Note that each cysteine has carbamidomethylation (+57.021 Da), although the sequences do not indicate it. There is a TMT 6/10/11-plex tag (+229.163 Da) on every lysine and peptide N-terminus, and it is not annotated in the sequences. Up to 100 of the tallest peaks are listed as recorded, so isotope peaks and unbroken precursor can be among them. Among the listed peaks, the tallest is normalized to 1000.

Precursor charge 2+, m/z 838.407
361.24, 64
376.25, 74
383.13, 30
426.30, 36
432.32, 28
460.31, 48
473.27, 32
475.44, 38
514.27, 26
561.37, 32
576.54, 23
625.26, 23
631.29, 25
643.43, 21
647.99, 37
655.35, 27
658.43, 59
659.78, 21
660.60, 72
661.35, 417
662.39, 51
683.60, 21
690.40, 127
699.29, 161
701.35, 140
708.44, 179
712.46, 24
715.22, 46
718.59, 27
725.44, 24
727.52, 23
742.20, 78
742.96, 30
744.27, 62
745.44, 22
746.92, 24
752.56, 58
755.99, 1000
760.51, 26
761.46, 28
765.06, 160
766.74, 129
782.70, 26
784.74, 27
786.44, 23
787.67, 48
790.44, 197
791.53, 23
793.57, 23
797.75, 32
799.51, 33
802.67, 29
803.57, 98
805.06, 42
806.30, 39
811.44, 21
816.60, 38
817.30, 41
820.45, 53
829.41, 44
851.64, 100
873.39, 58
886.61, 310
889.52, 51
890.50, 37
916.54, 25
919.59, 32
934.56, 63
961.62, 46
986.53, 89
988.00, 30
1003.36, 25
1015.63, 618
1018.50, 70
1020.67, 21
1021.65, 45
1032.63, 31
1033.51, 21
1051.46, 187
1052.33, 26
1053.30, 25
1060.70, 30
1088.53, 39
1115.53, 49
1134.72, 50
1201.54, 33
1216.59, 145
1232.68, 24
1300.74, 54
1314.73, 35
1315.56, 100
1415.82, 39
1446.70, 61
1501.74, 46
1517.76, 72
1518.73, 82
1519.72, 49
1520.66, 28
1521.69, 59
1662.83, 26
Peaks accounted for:
- 655.35: y5
- 873.39: y7 +MS
- 986.53: y8 +I
- 1115.53: y9 +E
- 1216.59: y10 +T
- 1315.56: y11 +V
- 361.24: b1 +M
- 460.31: b2 +V
- 561.37: b3 +T
- 690.40: b4 +E
- 803.57: b5 +I
- 934.56: b6 +M
- 1021.65: b7 +S
- 1501.74: b11
- 916.54: b6-18
- 432.32: a2
Best candidate: MVTEIMSMGYER
Match probability: 90%
Modifications: only the fixed ones | Molecular formula: C68[13C]4H119N16[15N]O22S3 | Explained intensity: 14% | Protein: UV excision repair protein RAD23 homolog B (RAD23B, P54727) | Residues: 193-204 | Residues whose order the peaks leave open: M8-E11

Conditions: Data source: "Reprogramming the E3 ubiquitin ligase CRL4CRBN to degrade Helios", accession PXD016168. Derived from Homo sapiens. For digestion, trypsin was used. Peptides were fragmented with CID and the spectra were recorded on Orbitrap Fusion Lumos. Fragment m/z values are accurate only to about 0.5.